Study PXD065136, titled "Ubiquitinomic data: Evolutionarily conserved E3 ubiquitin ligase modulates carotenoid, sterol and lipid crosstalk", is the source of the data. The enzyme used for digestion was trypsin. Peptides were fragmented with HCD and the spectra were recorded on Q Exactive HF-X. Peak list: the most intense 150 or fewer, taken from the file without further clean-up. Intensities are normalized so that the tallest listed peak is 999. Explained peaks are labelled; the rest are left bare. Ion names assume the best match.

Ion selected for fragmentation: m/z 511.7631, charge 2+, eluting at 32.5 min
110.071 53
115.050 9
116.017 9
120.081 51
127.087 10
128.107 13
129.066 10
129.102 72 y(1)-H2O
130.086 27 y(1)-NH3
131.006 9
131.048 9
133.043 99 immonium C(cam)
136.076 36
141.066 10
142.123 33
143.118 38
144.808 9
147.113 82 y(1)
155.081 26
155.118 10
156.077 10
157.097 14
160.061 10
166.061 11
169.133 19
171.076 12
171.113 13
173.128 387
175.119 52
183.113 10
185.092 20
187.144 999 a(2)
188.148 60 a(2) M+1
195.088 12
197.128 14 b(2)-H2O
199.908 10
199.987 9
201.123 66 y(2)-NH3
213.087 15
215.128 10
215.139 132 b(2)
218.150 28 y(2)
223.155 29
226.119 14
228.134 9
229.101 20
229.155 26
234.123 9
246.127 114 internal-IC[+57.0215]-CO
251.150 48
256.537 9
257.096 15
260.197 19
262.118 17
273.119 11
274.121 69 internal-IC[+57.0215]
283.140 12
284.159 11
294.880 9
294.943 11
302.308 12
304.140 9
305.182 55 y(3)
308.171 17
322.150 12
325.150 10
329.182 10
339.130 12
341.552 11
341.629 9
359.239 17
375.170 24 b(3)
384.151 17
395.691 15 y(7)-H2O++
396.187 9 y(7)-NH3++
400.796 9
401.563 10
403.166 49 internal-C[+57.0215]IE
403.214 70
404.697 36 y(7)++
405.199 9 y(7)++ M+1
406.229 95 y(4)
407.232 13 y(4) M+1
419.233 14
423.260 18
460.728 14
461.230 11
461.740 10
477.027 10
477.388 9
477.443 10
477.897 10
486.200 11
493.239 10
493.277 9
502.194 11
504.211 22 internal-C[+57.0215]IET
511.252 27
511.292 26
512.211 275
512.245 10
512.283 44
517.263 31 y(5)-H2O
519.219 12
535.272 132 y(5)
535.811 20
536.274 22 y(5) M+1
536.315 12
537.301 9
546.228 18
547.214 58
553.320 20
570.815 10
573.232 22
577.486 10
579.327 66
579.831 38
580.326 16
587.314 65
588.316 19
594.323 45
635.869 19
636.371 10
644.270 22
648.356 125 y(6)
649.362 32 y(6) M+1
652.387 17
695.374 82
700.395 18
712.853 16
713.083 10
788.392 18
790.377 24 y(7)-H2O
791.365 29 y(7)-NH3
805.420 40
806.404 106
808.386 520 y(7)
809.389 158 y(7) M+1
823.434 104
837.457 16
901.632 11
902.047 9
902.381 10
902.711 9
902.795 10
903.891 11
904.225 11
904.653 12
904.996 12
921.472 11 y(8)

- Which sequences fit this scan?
  TIC[+57.0215]IETSAK
P(correct): 0.99
Also possible: none close

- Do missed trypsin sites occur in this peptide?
  Missed sites: 0.

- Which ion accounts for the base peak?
  Peak m/z 187.144 -> a(2): the first 2 residues (TI), charge 1+, minus CO.

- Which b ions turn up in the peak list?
  b2 and b3.

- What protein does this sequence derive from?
  Ras-like protein (A0A0F7SQ60), residues 148 to 156.